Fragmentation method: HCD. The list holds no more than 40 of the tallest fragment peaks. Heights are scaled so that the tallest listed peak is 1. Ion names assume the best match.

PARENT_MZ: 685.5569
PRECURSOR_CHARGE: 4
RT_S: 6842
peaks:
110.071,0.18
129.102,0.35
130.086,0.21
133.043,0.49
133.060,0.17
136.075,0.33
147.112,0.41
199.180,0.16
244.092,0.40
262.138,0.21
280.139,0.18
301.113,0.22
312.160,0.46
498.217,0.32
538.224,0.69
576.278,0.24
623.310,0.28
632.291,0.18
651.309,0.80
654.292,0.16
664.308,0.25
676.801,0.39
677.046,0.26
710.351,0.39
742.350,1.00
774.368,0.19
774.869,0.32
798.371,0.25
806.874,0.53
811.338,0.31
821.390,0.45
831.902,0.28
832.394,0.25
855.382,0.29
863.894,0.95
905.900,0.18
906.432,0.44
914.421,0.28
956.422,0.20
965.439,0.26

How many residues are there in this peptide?
It has 23 residues.

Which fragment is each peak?
y12(2+) at 742.350, y14(2+) at 863.894, b6 at 651.309, b5 at 538.224, y13(2+) at 806.874, Imm-C(cam) at 133.043, y1 at 147.112, int. NE at 244.092, y12-64(2+) at 710.351, y1-18 at 129.102, Imm-Y at 136.075, y13-64(2+) at 774.869, b9-18(2+) at 498.217, b7 at 811.338, y14-17(2+) at 855.382, y15(2+) at 914.421, a6 at 623.310, y10(2+) at 664.308, y4 at 576.278, int. NEG at 301.113, y1-17 at 130.086, y2 at 262.138, y16-17(2+) at 956.422, b3 at 280.139, y15-17(2+) at 905.900, Imm-H at 110.071

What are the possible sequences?
1) AAHEEIC(+57.02)TTNEGVM(+15.99)YRIGDQWDK (prob. 0.99)

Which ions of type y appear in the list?
y1, y2, y4, y10, y12, y13, y14 and y15.

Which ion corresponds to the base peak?
For m/z 742.350, the assignment is y12(2+): the last 12 residues (GVMYRIGDQWDK), charge 2+.

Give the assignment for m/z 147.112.
Ion: y1. m/z: 147.112. Corresponds to the last residue (K), charge 1+.

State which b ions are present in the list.
b3, b5, b6 and b7.